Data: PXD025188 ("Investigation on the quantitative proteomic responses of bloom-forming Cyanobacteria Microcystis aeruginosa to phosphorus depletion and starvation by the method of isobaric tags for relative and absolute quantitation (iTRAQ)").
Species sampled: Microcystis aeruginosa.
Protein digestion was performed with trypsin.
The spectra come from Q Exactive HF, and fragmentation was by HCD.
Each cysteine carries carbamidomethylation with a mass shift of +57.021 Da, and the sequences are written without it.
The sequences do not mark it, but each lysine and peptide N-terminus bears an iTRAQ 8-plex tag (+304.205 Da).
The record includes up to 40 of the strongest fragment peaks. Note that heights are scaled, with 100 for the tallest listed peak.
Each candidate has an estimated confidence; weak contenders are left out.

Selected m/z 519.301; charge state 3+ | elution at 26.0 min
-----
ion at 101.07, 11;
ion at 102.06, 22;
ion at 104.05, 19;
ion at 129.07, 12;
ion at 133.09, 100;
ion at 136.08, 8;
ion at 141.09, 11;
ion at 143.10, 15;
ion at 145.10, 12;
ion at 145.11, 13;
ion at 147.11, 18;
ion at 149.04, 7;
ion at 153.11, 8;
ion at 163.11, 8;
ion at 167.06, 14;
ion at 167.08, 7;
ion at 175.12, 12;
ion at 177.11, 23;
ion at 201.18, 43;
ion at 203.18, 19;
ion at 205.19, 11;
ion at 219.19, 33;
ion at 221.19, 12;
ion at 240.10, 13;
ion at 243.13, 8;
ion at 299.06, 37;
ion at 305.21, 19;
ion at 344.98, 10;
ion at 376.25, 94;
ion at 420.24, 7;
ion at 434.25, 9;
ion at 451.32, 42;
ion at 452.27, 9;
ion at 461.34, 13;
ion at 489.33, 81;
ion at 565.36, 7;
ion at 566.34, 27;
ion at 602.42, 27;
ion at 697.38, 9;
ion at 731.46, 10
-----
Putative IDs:
1) AIIEQMDK - 99%
Modifications: only the fixed ones
Molecular formula: C54[13C]14H118N16[15N]2O20S
Theoretical neutral mass: 1554.8901 Da
Matched intensity: 43%
Species: Microcystis aeruginosa
Observed mass: 1554.881 Da
Explained peaks:
-----
ion at 101.07, 11 "imm Q";
ion at 102.06, 22 "imm E";
ion at 104.05, 19 "imm M";
ion at 129.07, 12 "?";
ion at 133.09, 100 "?";
ion at 136.08, 8 "?";
ion at 141.09, 11 "?";
ion at 143.10, 15 "?";
ion at 145.10, 12 "?";
ion at 145.11, 13 "?";
ion at 147.11, 18 "?";
ion at 149.04, 7 "?";
ion at 153.11, 8 "?";
ion at 163.11, 8 "?";
ion at 167.06, 14 "?";
ion at 167.08, 7 "?";
ion at 175.12, 12 "?";
ion at 177.11, 23 "?";
ion at 201.18, 43 "?";
ion at 203.18, 19 "?";
ion at 205.19, 11 "?";
ion at 219.19, 33 "?";
ion at 221.19, 12 "?";
ion at 240.10, 13 "?";
ion at 243.13, 8 "?";
ion at 299.06, 37 "?";
ion at 305.21, 19 "whole tag";
ion at 344.98, 10 "?";
ion at 376.25, 94 "b1";
ion at 420.24, 7 "?";
ion at 434.25, 9 "?";
ion at 451.32, 42 "y1";
ion at 452.27, 9 "?";
ion at 461.34, 13 "a2";
ion at 489.33, 81 "b2";
ion at 565.36, 7 "?";
ion at 566.34, 27 "y2";
ion at 602.42, 27 "b3";
ion at 697.38, 9 "y3";
ion at 731.46, 10 "b4"
-----